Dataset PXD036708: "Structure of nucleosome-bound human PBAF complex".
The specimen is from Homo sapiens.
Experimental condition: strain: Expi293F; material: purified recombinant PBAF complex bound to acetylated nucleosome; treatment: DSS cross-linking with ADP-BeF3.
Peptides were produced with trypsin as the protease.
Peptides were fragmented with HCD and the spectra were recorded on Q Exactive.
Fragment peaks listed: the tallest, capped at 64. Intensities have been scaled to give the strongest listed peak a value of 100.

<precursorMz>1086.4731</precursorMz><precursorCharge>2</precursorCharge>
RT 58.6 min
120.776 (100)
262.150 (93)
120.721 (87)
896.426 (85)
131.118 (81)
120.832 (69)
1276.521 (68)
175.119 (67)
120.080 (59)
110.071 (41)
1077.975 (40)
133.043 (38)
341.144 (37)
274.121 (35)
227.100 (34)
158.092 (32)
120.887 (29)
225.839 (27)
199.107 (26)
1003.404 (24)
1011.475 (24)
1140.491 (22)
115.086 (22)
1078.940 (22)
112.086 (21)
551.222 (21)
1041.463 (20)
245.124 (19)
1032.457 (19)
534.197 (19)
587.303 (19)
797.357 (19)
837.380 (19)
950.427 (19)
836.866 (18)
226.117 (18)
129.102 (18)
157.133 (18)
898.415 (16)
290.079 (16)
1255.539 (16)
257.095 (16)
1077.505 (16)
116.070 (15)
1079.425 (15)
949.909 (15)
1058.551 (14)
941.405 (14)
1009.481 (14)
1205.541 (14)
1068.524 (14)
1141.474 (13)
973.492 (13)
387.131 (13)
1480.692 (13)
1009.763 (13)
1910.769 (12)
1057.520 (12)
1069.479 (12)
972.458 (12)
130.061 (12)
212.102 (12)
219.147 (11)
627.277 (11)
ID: LC[Carbamidomethyl]PENFRDEDVFVC[Carbamidomethyl]ESR
Probability: 0.99
Formula: C91H138N26O32S2
Monoisotopic mass: 2170.9412 Da
Error: -4.4 ppm
Explained intensity: 44%
Protein: Protein polybromo-1 (PBRM1, Q86U86)
Position in protein: 1046-1062
Species: Homo sapiens
Matched peaks:
| m/z | ion |
|---|---|
| 175.119 | y1 |
| 262.150 | y2 |
| 551.222 | y4 |
| 797.357 | y6 |
| 896.426 | y7 |
| 1140.491 | y9 |
| 1255.539 | y10 |
| 836.866 | y13(2+) |
| 949.909 | y15(2+) |
| 274.121 | b2 |
| 1032.457 | b8 |
| 1276.521 | b10 |
| 1910.769 | b15 |
| 158.092 | y1-NH3 |
| 245.124 | y2-NH3 |
| 534.197 | y4-NH3 |
| 941.405 | y15-NH3(2+) |
| 1077.975 | precursor-NH3(2+) |
| 341.144 | int PEN |
| 387.131 | int C[Carbamidomethyl]PE |
| 112.086 | imm(R-NH3) |
| 120.080 | imm(F) |
| 133.043 | imm(C(cam)) |